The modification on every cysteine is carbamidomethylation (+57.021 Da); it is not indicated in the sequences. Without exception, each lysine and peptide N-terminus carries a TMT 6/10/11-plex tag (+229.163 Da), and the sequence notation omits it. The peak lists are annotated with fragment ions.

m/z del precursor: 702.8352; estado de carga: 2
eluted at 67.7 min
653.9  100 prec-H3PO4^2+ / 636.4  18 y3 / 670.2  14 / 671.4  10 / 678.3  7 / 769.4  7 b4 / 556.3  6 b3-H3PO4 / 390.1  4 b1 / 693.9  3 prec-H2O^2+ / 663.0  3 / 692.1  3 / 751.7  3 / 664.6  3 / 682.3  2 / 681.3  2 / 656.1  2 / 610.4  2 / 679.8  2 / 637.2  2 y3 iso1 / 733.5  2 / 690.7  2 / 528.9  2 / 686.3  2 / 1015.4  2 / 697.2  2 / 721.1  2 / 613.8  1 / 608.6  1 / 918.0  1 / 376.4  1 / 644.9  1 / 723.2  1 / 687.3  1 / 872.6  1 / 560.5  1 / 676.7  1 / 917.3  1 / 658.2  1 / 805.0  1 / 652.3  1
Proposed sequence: CPS[Phospho]DPYK
Reliability: very strong, 99%
Chemical formula: C53[13C]8H96N11[15N]2O20PS; Share of listed intensity explained: 62%; Bond coverage: 2 of 6; Taxon: Mus musculus; Observed mass: 1403.656 Da; Residues the ladder does not order: P2-D4, P5-K7

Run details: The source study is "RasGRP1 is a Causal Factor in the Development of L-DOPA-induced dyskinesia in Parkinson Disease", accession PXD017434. organism=Mus musculus. Striatum lysed in RIPA, acetone precipitated, reduced/alkylated, trypsin digested, TMT labelled and pooled; phosphopeptides enriched with Fe-NTA; nanoLC on PepMap C18 (240 min gradient), Orbitrap Fusion SPS-MS3. Experimental condition: material: striatum; treatment: L-DOPA; extract: phosphopeptide enrichment (Fe-NTA). The proteins were cleaved with trypsin. Precursors were fragmented using CID; instrument: Orbitrap Fusion. Fragment masses are of low resolution, good to about 0.5 m/z.